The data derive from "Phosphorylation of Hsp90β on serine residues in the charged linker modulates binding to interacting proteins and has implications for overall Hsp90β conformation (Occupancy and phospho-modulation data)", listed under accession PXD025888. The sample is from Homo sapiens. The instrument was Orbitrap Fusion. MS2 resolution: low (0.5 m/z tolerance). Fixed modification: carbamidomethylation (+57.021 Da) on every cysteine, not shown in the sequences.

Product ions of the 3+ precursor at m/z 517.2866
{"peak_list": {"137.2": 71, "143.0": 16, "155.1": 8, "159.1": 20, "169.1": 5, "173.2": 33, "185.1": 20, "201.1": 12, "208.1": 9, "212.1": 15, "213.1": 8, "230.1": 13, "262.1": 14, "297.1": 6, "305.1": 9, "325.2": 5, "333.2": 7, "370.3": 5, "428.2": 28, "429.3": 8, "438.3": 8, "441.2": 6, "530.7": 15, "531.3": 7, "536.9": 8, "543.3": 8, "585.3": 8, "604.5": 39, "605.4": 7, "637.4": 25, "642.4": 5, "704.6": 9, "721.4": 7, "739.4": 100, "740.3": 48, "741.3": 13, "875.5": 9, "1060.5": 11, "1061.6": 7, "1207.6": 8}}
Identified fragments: 185.1 is y1 +R(+10.01), 428.2 is y4 +TAA, 543.3 is y5 +D, 642.4 is y6 +V, 739.4 is y7 +P, 370.3 is y7 2+, 875.5 is y8 +K(+8.01), 438.3 is y8 2+, 1060.5 is y11 +GGA, 530.7 is y11 2+, 1207.6 is y12 +F, 604.5 is y12 2+, 441.2 is y13 3+ +I, 704.6 is y14 2+ +S, 143.0 is b2 +AA, 230.1 is b3 +S, 721.4 is y7-H2O, 212.1 is b3-H2O, 325.2 is b4-H2O, 429.3 is y4 13C, 740.3 is y7 13C, 1061.6 is y11 13C
Leading candidate: AASIFGGAK(+8.01)PVDTAAR(+10.01)
Chance of being right: 99%
Next best: none in contention
Molecular formula: C55[13C]12H110N14[15N]6O21
Bonds covered: 10 of 15
Neutral mass: 1548.838 Da
Residues whose order the peaks leave open: G6-A8, T13-A15